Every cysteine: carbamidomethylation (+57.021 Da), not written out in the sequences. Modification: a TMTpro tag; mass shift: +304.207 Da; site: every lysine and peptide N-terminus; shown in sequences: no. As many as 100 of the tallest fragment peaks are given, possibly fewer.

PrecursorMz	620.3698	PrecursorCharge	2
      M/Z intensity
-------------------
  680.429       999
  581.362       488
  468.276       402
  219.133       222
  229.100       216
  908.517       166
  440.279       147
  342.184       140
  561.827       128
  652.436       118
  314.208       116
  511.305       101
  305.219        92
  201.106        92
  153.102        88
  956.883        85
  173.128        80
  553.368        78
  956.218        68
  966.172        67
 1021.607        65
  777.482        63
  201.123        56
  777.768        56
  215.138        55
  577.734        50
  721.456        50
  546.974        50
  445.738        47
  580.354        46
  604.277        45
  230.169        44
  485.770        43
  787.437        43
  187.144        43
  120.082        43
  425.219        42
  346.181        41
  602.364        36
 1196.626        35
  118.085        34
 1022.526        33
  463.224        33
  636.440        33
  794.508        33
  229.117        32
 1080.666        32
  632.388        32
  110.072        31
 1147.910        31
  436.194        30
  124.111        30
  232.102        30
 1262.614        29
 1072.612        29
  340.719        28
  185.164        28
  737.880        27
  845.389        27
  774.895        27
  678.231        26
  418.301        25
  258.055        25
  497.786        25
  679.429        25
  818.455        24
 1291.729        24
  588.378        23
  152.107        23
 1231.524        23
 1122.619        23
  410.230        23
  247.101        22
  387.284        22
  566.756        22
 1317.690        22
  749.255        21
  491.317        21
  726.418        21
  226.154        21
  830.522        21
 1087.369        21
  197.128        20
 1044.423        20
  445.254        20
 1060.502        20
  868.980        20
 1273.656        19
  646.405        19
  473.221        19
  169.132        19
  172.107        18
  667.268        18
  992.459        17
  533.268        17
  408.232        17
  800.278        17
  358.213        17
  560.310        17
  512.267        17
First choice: YIVPMLTV
Certainty: firm
PTMs: only the fixed ones
Elemental formula: C53[13C]7H99N9[15N]2O14S
Calculated monoisotopic mass: 1238.7269 Da
Explained intensity: 57%
Precursor neutral mass: 1238.725 Da
Fragment matches:
* 118.085 = y1
* 219.133 = y2
* 560.310 = y5
* 468.276 = b1
* 581.362 = b2
* 680.429 = b3
* 777.482 = b4
* 908.517 = b5
* 1021.607 = b6
* 201.123 = y2-H2O
* 314.208 = y3-H2O
* 440.279 = a1
* 553.368 = a2
* 652.436 = a3
* 169.132 = internal VP-CO
* 187.144 = internal LT-CO
* 197.128 = internal VP
* 201.106 = internal PM-CO
* 215.138 = internal LT
* 229.100 = internal PM
* 342.184 = internal PML
* 346.181 = internal MLT

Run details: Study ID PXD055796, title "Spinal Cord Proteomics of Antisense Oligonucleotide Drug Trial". Sample organism: Homo sapiens. Conditions of this sample: run type: fraction series; material: spinal cord tissue; extract: high-pH reversed-phase peptide fraction; fraction: 25. Digest: trypsin. The instrument was Orbitrap Astral, and the fragmentation method was HCD.